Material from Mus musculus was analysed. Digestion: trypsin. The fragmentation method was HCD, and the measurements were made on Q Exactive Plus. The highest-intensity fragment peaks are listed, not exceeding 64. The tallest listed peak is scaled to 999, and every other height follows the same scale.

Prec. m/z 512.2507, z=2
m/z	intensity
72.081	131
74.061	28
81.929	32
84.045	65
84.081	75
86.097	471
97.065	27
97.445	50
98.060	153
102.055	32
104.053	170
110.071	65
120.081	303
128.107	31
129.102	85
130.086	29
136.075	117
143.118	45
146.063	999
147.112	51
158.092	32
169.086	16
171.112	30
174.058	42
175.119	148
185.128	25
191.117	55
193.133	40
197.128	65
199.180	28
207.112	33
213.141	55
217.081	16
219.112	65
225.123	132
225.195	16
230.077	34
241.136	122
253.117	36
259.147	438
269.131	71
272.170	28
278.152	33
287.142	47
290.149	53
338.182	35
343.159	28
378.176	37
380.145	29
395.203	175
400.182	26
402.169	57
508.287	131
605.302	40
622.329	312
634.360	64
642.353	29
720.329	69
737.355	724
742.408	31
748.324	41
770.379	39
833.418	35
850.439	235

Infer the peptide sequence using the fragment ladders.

The precursor, m/z 512.2507 with charge state 2+, has neutral mass 1022.487 Da.

y series, read from the C-terminus, beginning at water plus a proton (19.018):
y1 175.119: +156.101 = R
y2 338.182: +163.063 = Y
y3 395.203: +57.021 = G
y4 508.287: +113.084 = L/I
y5 622.329: +114.042 = N
y6 737.355: +115.026 = D
y7 850.439: +113.084 = L/I
What is left from the last y ion to MH+: 173.06 = M with the terminal +42.01

b ladder, read from the N-terminal end, beginning with a proton (1.007):
b1 174.058: +173.051 = M with the terminal +42.01
b2 287.142: +113.084 = L/I
b3 402.169: +115.027 = D

The peptide in the match is [Acetyl]-MLDNLGYR, at 1022.486 Da by calculation. These steps cannot tell L from I.

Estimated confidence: high
Fragment annotation: a1 = 146.063; y6 = 737.355; imm. L/I = 86.097; a2 = 259.147; y5 = 622.329; y7 = 850.439; y3 = 395.203; imm. M = 104.053; y1 = 175.119; y4 = 508.287; imm. Y = 136.075; b2-H2O = 269.131; y6-NH3 = 720.329; b3 = 402.169; b2 = 287.142; internal LG-CO = 143.118; b1 = 174.058; y5-NH3 = 605.302; y3-NH3 = 378.176; y2 = 338.182; y7-NH3 = 833.418; internal DN = 230.077; y1-NH3 = 158.092; internal LG = 171.112; internal LDN = 343.159; internal DNLG = 400.182